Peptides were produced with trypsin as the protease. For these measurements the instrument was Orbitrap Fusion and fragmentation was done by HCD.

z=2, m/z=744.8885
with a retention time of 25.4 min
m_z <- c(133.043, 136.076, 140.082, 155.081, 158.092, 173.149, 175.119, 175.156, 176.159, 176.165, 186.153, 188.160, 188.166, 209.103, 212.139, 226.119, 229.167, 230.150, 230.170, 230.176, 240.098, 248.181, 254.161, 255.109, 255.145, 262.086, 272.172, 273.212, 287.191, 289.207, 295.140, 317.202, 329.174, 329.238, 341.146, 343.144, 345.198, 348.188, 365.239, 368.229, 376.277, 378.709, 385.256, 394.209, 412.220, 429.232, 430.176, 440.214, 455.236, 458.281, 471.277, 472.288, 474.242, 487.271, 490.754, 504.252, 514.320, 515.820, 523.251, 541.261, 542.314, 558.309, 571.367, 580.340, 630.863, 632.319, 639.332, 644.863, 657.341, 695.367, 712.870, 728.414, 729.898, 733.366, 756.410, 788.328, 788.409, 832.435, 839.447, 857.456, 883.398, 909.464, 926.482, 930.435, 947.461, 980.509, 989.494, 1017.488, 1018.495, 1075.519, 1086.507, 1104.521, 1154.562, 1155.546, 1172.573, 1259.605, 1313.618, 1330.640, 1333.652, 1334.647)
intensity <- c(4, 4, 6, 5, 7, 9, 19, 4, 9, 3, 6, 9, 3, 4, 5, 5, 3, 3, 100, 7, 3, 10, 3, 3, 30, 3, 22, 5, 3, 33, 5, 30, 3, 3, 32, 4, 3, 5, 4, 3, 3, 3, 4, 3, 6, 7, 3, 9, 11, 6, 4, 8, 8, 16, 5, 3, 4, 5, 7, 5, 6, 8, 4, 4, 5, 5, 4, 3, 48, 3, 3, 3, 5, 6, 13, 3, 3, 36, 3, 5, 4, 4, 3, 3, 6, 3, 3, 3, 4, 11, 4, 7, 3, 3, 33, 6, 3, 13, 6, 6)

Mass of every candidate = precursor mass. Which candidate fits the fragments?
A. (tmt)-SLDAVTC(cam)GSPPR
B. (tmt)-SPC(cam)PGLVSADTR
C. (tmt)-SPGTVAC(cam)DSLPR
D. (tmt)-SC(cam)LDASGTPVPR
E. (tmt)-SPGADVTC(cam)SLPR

E, (tmt)-SPGADVTC(cam)SLPR.

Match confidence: 99%
Fragment assignments: 230.170 = intact tag; 657.341 = b5; 832.435 = y7; 1172.573 = y11; 289.207 = a1; 341.146 = internal PGAD; 317.202 = b1; 255.145 = y2-NH3; 272.172 = y2; 175.119 = y1; 756.410 = b6; 1075.519 = y10; 440.214 = internal PGADV; 472.288 = y4; 158.092 = y1-NH3; 1104.521 = b9; 542.314 = b4; 733.366 = y6; 947.461 = y8; 857.456 = b7; 632.319 = y5; 541.261 = internal PGADVT; 226.119 = internal PGA; 155.081 = internal PG; 471.277 = b3; 133.043 = imm. C(cam); 1086.507 = b9-H2O; 514.320 = a4; 639.332 = b5-H2O; 1018.495 = y9; 385.256 = y3; 989.494 = a8; 262.086 = internal TC(cam); 368.229 = y3-NH3; 1017.488 = b8; 1155.546 = y11-NH3; 930.435 = y8-NH3; 839.447 = b7-H2O; 254.161 = y2-H2O; 1154.562 = y11-H2O; 728.414 = a6